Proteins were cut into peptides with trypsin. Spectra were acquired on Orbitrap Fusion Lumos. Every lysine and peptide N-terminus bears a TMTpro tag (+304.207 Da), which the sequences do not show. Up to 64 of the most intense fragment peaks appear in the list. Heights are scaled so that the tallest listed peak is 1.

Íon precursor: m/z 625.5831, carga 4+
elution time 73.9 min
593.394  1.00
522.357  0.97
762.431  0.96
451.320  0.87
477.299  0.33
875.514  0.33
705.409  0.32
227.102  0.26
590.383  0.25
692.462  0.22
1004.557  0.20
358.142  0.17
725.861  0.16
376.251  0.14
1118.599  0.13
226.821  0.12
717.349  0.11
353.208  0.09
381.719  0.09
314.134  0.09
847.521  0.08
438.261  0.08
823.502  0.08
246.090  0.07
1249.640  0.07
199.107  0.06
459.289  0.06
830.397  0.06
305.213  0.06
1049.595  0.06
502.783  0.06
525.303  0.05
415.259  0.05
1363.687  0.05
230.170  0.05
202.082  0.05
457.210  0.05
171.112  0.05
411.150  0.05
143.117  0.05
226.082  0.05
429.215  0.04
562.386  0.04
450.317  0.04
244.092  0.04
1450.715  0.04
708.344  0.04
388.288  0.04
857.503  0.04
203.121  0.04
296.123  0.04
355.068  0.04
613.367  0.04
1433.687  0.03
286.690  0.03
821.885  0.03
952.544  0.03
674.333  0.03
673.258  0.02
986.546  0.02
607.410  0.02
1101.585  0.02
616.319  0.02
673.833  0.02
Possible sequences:
* ATIDGLENMNSPEMVAAK [0.99]
Chemical formula: C94[13C]14H181N23[15N]4O35S2
Calculated mass: 2498.3006 Da
Precursor error: +1.1 ppm
Bonds covered: 17 of 17
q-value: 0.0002
Measured neutral mass: 2498.303 Da
Peaks accounted for: y3 at 593.39; y2 at 522.36; b5 at 762.43; y1 at 451.32; b2 at 477.30; b6 at 875.51; b4 at 705.41; internal-PE at 227.10; b3 at 590.38; y4 at 692.46; b7 at 1004.56; internal-PEM at 358.14; b1 at 376.25; b8 at 1118.60; internal-SPE at 314.13; a6 at 847.52; y5 at 823.50; internal-NM at 246.09; b9 at 1249.64; internal-PE-CO at 199.11; b2-H2O at 459.29; intact tag at 305.21; y7 at 1049.60; y7^2 at 525.30; b10 at 1363.69; internal-NS at 202.08; internal-PEMV at 457.21; internal-GL at 171.11; internal-GL-CO at 143.12; internal-EN-H2O at 226.08; a3 at 562.39; internal-EN at 244.09; b11 at 1450.72; b6-H2O at 857.50; internal-SPE-H2O at 296.12; b11-NH3 at 1433.69; y6 at 952.54; b7-H2O at 986.55